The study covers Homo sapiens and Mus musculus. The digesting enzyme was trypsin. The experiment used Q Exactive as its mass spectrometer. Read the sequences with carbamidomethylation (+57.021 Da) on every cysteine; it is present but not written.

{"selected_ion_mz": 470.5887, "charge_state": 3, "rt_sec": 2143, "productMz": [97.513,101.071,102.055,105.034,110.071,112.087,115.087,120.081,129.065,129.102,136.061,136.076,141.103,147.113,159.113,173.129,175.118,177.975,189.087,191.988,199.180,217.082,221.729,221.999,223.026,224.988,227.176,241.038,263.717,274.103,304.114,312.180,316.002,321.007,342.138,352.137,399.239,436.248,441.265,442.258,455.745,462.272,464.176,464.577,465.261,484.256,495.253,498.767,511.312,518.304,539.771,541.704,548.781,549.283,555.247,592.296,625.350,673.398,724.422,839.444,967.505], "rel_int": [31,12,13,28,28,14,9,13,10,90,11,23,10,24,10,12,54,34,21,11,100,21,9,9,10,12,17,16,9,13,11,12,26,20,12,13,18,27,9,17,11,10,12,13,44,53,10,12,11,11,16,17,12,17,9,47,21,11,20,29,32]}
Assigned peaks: 175.118 [y1 +R] | 312.180 [y2 +H] | 511.312 [y4 +AK] | 625.350 [y5 +N] | 724.422 [y6 +V] | 839.444 [y7 +D] | 455.745 [y8 2+ +A] | 967.505 [y9 +G] | 484.256 [y9 2+] | 548.781 [y10 2+ +E] | 592.296 [y11 2+ +S] | 227.176 [b2 +LL] | 539.771 [y10-H2O 2+] | 199.180 [a2] | 464.577 [parent-H2O 3+] | 274.103 [int(SEG)] | 102.055 [imm(E)] | 110.071 [imm(H)] | 112.087 [imm(R-NH3)]
Putative peptide: LLSEGADVNAKHR
P(correct): 0.75
Next best: LLSEGADVNARHK - 0.25